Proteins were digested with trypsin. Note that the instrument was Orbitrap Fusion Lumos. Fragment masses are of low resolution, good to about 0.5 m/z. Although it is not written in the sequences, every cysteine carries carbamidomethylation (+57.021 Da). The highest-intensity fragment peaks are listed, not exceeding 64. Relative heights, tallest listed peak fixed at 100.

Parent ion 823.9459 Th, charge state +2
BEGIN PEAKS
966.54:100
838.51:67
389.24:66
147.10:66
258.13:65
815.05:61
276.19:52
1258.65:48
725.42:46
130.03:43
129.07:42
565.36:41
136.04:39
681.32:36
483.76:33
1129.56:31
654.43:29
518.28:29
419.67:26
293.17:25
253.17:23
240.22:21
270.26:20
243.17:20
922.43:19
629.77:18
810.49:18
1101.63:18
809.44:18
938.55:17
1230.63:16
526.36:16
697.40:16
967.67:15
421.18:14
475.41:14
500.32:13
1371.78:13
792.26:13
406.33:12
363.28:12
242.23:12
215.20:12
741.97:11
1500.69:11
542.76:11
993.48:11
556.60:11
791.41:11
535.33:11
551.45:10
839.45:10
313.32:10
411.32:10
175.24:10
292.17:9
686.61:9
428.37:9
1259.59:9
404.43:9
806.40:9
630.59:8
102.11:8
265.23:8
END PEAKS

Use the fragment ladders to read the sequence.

In neutral form, the 2+ precursor at m/z 823.9459 has a mass of 1645.877 Da.

Stepping through the y ions from the C-terminus, beginning from water plus a proton (19.018):
y1 147.10: +128.08 = K/Q
y2 276.19: +129.09 = E
y3 389.24: +113.05 = L/I
y4 518.28: +129.04 = E
y5 681.32: +163.04 = Y
y6 809.44: +128.12 = K/Q
y7 922.43: +112.99 = L/I
y8 993.48: +71.05 = A
What remains between the final y ion and the whole peptide (MH+)? 653.40 = an unassigned stretch

The b ladder begins at 1.007 (a proton) and is read from the N-terminus:
b2 270.26: +269.25 = a gap that could be L/I + R
b4 526.36: +256.10 = a gap consistent with K/Q + K/Q
b5 654.43: +128.07 = K/Q
b6 725.42: +70.99 = A
b7 838.51: +113.09 = L/I
b8 966.54: +128.03 = K/Q
b9 1129.56: +163.02 = Y
b10 1258.65: +129.09 = E
b11 1371.78: +113.13 = L/I
b12 1500.69: +128.91 = E
Remainder from the last b ion to MH+ minus water: 128.18 = K/Q

Sequence with mass gaps: <gap 269.25><gap 256.10>(K/Q)AL(K/Q)YELE(K/Q). I and L are not distinguished.

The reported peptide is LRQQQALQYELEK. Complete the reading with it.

- LR: calculated 269.185, observed 269.25
- QQ: calculated 256.117, observed 256.10
Its calculated mass is 1645.879 Da, and the precursor gives 1645.877.

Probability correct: 99%
Fragment matches: 129.07 y1-H2O+; 130.03 y1-NH3+; 136.04 imm Y; 147.10 y1+; 242.23 a2+; 253.17 b2-NH3+; 258.13 y2-H2O+; 270.26 b2+; 276.19 y2+; 363.28 b6++; 389.24 y3+; 483.76 b8++; 500.32 y4-H2O+; 518.28 y4+; 526.36 b4+; 565.36 b9++; 654.43 b5+; 681.32 y5+; 686.61 b11++; 697.40 a6+; 725.42 b6+; 791.41 y6-H2O+; 809.44 y6+; 810.49 a7+; 815.05 precursor-H2O++; 838.51 b7+; 839.45 b7+ isotope; 922.43 y7+; 938.55 a8+; 966.54 b8+; 967.67 b8+ isotope; 993.48 y8+; 1101.63 a9+; 1129.56 b9+; 1230.63 a10+; 1258.65 b10+; 1259.59 b10+ isotope; 1371.78 b11+; 1500.69 b12+